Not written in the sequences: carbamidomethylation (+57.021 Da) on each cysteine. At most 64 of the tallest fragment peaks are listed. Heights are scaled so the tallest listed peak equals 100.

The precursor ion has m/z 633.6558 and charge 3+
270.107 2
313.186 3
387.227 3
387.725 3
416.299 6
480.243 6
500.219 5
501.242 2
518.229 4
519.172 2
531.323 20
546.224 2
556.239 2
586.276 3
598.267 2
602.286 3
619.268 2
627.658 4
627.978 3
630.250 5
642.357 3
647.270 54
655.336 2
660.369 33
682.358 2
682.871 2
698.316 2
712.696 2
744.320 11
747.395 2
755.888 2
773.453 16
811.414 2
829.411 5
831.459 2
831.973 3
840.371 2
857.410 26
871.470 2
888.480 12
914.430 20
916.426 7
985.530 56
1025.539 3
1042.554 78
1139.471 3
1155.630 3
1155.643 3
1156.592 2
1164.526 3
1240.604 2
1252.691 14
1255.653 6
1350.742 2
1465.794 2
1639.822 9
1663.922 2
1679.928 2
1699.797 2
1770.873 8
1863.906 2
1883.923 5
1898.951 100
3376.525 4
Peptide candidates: {"KMEEEPLGPDLEDLKR": "99%"}
Mods: none
Chemical formula: C81H135N21O29S
Mass error: +0.0 ppm
Observed mass: 1897.946 Da
Explained peaks: 416.299 y3, 531.323 y4, 660.369 y5, 773.453 y6, 387.227 y6++, 888.480 y7, 985.530 y8, 1042.554 y9, 1155.643 y10, 1252.691 y11, 755.888 y13++, 1639.822 y14, 1770.873 y15, 518.229 b4, 647.270 b5, 744.320 b6, 857.410 b7, 914.430 b8, 642.357 y5-H2O, 1025.539 y9-NH3, 682.358 y12-H2O++, 811.414 y14-H2O++, 500.219 b4-H2O, 630.250 b5-NH3, 829.411 a7, 627.658 prec-H2O+++, 627.978 prec-NH3+++, 1898.951 prec, 270.107 int(GPD), 480.243 int(PLGPD)

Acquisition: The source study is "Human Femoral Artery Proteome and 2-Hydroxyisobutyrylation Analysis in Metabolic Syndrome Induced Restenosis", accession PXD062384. Organism of origin: Homo sapiens. Digestion: trypsin. MS instrument: timsTOF Pro. Processing: isotope clusters collapsed and converted to charge 1; other peaks left as measured.